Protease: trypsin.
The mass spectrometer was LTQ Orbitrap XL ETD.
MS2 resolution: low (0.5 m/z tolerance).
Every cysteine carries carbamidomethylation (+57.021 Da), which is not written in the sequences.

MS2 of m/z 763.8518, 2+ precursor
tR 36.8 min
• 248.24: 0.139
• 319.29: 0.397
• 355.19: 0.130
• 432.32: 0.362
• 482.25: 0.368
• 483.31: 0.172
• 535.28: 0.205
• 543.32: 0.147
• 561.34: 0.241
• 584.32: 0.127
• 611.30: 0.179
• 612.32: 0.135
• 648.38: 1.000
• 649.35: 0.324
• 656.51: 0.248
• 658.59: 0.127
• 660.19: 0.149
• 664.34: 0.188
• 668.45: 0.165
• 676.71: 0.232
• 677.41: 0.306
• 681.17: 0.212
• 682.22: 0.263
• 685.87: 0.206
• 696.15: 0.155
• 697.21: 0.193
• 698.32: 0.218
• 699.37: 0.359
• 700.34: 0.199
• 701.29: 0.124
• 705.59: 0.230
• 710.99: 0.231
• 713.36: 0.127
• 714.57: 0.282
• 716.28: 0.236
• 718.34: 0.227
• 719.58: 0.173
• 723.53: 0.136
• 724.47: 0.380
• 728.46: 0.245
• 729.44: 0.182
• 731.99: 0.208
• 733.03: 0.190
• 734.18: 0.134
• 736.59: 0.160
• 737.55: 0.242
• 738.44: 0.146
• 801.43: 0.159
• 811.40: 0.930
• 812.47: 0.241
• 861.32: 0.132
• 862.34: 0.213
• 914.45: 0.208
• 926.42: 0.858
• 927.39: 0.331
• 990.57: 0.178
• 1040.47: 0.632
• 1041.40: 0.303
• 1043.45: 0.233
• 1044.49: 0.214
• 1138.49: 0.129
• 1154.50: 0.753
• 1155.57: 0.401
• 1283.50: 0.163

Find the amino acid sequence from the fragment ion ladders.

Converting the precursor at m/z 763.8518 (2+) to neutral mass gives 1525.689 Da.

y series, read from the C-terminus, starting from water plus a proton (19.018):
y2 248.24: +229.22 = possibly D + N, or K/Q + T
y3 319.29: +71.05 = A
y4 432.32: +113.03 = L/I
y5 561.34: +129.02 = E
y6 648.38: +87.04 = S
y7 811.40: +163.02 = Y
y8 926.42: +115.02 = D
y9 1040.47: +114.05 = N
y10 1154.50: +114.03 = N
y11 1283.50: +129.00 = E
Interval from the last y ion to the full peptide (MH+): 243.20 = possibly D + K/Q, or E + N, or G + W, or R + S

So far the sequence reads (243.20 Da)ENNDYSELA(229.22 Da), with masses in place of the unread parts. Read L as L or I.

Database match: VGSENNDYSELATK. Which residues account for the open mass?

The gap of 243.20 is VGS, calculated 243.122.
The gap of 229.22 is TK, calculated 229.143.
Whole peptide: calculated 1525.690 Da, measured 1525.689.

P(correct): 0.99
Annotated peaks: y6 = 648.38 | y7 = 811.40 | y8 = 926.42 | y10 = 1154.50 | y9 = 1040.47 | y10 isotope = 1155.57 | y3 = 319.29 | y4 = 432.32 | y8 isotope = 927.39 | y6 isotope = 649.35 | y9 isotope = 1041.40 | y13++ = 714.57 | y5 = 561.34 | y7 isotope = 812.47 | b7 = 716.28 | b7-H2O = 698.32 | b8-NH3 = 862.34 | y12++ = 685.87 | y11 = 1283.50 | y5-H2O = 543.32 | y2 = 248.24 | b8-H2O = 861.32 | b4-H2O = 355.19 | b6-NH3 = 584.32